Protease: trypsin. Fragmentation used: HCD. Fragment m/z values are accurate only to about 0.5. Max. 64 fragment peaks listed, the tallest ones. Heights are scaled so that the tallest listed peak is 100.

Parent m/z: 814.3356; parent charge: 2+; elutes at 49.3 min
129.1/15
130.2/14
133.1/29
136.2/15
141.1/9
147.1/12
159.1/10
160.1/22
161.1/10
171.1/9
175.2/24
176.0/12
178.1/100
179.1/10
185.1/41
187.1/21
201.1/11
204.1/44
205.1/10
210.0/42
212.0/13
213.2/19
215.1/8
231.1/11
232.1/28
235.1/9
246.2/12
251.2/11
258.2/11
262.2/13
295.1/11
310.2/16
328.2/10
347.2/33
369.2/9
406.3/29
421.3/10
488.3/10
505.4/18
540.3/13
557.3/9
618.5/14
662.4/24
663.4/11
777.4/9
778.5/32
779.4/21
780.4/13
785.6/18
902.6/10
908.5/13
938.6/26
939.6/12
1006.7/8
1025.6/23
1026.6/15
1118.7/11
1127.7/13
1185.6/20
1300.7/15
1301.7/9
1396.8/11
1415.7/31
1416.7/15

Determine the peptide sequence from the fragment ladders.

Precursor record: m/z 814.3356 | charge 2+ | neutral mass 1626.657 Da.

Beginning at water plus a proton (19.018), read the y ions from the C-terminus:
y1 175.2: +156.2 = R
y2 246.2: +71.0 = A
y3 406.3: +160.1 = C(+57.02)
y4 505.4: +99.1 = V
y5 618.5: +113.1 = L/I
y6 778.5: +160.0 = C(+57.02)
y7 938.6: +160.1 = C(+57.02)
y8 1025.6: +87.0 = S
y9 1185.6: +160.0 = C(+57.02)
y10 1300.7: +115.1 = D
y11 1415.7: +115.0 = D
Difference between MH+ and the last y ion: 212.0 = a mass that would fit D + P, or L/I + V

b series from the N-terminal end, starting value H+ (1.007):
b2 213.2: +212.2 = a mass that would fit D + P, or L/I + V
b3 328.2: +115.0 = D

So far the sequence reads [212.2 Da]DDC[Carbamidomethyl]SC[Carbamidomethyl]C[Carbamidomethyl]LVC[Carbamidomethyl]AR, with masses in place of the unread parts. Read L as L or I.

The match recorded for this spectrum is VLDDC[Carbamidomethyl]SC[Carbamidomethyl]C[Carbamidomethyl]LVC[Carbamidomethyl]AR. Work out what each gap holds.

212.2 Da is VL, whose residues add up to 212.152.
The whole peptide comes to 1626.662 Da, against 1626.657 measured.

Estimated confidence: very high, 99%
Matched peaks: 185.1 = a(2) | 778.5 = y(6) | 1415.7 = y(11) | 406.3 = y(3) | 938.6 = y(7) | 175.2 = y(1) | 1025.6 = y(8) | 1185.6 = y(9) | 213.2 = b(2) | 505.4 = y(4) | 310.2 = b(3)-H2O | 1416.7 = y(11) isotope | 1026.6 = y(8) isotope | 1300.7 = y(10) | 618.5 = y(5) | 939.6 = y(7) isotope | 246.2 = y(2) | 328.2 = b(3) | 488.3 = y(4)-NH3 | 1301.7 = y(10) isotope